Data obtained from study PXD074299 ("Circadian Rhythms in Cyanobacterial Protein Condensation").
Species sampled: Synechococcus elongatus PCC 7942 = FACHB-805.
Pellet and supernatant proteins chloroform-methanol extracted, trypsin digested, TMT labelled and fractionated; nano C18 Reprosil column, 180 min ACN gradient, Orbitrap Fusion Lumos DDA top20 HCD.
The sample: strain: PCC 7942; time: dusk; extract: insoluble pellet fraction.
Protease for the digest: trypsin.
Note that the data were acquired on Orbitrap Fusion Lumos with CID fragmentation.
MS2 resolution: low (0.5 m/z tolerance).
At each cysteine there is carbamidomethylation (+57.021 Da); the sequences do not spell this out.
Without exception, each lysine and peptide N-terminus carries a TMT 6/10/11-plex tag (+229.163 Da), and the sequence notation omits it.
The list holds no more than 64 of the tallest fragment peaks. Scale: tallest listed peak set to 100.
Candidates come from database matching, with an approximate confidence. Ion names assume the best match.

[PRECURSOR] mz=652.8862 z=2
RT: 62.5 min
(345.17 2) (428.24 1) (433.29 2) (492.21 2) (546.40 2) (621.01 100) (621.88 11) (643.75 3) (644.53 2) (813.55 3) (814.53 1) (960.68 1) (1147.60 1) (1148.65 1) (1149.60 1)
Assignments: 433.29 (y2), 546.40 (y3), 813.55 (y6), 345.17 (b1), 492.21 (b2), 643.75 (precursor-H2O++), 814.53 (y6 iso1)
Call: DM[Oxidation]PGIIGK, high
PTMs: oxidation on M2 | Formula: C52[13C]8H103N11[15N]2O16S | Theoretical neutral mass: 1303.7576 Da | Mass error: +0.2 ppm | Explained intensity: 12% | Bond coverage: 4 of 7 | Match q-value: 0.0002 | Organism: Synechococcus elongatus | Measured neutral mass: 1303.758 Da